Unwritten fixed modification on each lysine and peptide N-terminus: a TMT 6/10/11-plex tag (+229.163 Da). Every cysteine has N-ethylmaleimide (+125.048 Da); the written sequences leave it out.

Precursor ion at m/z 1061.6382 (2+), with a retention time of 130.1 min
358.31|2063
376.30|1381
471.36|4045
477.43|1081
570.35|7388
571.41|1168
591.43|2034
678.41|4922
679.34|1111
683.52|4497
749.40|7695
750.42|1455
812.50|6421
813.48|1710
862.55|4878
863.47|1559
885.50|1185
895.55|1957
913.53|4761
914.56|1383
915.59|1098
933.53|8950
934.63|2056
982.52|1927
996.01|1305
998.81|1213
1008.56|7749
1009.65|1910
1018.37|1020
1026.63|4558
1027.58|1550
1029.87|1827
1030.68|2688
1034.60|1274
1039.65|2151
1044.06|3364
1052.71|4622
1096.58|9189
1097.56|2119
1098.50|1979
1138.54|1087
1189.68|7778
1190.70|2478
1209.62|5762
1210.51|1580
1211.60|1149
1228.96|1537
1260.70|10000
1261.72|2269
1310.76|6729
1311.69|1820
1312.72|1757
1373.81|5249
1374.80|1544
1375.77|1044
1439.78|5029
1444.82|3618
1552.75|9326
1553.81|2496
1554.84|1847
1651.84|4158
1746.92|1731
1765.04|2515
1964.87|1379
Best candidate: QLVLETLYALASNTK
Match confidence: 99%
PTMs: only the fixed ones
Calculated mass: 2121.2451 Da
Precursor mass error: +7.9 ppm
Cleavages seen: 14 of 14
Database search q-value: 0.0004
Source protein: DnaJ heat shock protein family (Hsp40) member C13 (Dnajc13, D4AFX7)
Taxon: Mus musculus
Annotation: 358.31 = b1, 376.30 = y1, 471.36 = b2, 477.43 = y2, 570.35 = b3, 571.41 = b3 M+1, 591.43 = y3, 678.41 = y4, 679.34 = y4 M+1, 683.52 = b4, 749.40 = y5, 750.42 = y5 M+1, 812.50 = b5, 813.48 = b5 M+1, 862.55 = y6, 863.47 = y6 M+1, 885.50 = a6, 895.55 = b6-H2O, 913.53 = b6, 914.56 = b6 M+1, 933.53 = y7, 934.63 = y7 M+1, 1008.56 = b7-H2O, 1009.65 = b7-H2O M+1, 1026.63 = b7, 1027.58 = b7 M+1, 1052.71 = p-H2O++, 1096.58 = y8, 1097.56 = y8 M+1, 1189.68 = b8, 1190.70 = b8 M+1, 1209.62 = y9, 1210.51 = y9 M+1, 1260.70 = b9, 1261.72 = b9 M+1, 1310.76 = y10, 1311.69 = y10 M+1, 1373.81 = b10, 1374.80 = b10 M+1, 1439.78 = y11, 1444.82 = b11, 1552.75 = y12, 1553.81 = y12 M+1, 1651.84 = y13, 1746.92 = b14, 1765.04 = y14

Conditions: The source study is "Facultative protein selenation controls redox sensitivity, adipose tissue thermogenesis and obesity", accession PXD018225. Sample source (organism): Mus musculus. Digested with trypsin. Which instrument and fragmentation? LTQ Orbitrap Velos and CID. Fragment masses are of low resolution, good to about 0.5 m/z.